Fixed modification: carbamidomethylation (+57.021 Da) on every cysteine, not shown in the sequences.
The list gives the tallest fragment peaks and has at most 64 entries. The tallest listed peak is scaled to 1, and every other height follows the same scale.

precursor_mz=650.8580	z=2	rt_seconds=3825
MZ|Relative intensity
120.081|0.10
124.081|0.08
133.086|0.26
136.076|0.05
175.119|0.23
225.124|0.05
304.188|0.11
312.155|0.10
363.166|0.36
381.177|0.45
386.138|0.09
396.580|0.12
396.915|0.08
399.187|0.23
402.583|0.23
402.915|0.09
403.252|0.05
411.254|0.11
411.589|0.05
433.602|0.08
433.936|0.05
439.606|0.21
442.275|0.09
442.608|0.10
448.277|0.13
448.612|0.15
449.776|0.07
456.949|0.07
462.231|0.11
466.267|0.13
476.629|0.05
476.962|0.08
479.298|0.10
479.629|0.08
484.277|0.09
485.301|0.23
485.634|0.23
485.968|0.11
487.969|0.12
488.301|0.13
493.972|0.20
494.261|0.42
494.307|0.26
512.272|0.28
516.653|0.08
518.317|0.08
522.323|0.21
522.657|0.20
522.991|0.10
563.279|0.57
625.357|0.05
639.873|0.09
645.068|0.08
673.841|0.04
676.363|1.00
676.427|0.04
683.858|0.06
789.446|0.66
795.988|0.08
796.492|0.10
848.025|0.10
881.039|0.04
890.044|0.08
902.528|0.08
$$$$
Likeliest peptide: [Gln->pyro-Glu]-QLSSLIITTADR [almost certain, 99%]
Chemical formula: C56H97N15O20
Calculated monoisotopic mass: 1299.7034 Da
Backbone bonds with an ion: 8 of 11
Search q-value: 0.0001
Source protein: Methylenetetrahydrofolate--tRNA-(uracil-5-)-methyltransferase TrmFO (trmFO, Q55692)
Protein positions: 76-87
Species: Synechocystis sp.
Fragment assignments: 175.119 -> y1+, 225.124 -> b2+, 312.155 -> b3+, 381.177 -> b4-H2O+, 399.187 -> b4+, 462.231 -> y4+, 484.277 -> a5+, 494.261 -> b5-H2O+, 512.272 -> b5+, 563.279 -> y5+, 625.357 -> b6+, 676.363 -> y6+, 789.446 -> y7+, 902.528 -> y8+

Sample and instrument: Material from Synechocystis sp. PCC 6803 substr. GT-I was analysed. Recorded for this sample: strain: PCC 6803 substrain GT-I; material: cells; medium: BG-11; setting: turbidostat photobioreactor, artificial day-night light regime, 7% CO2. Enzyme used for proteolysis: trypsin. Instrument used: Q Exactive HF. Fragmentation used: HCD.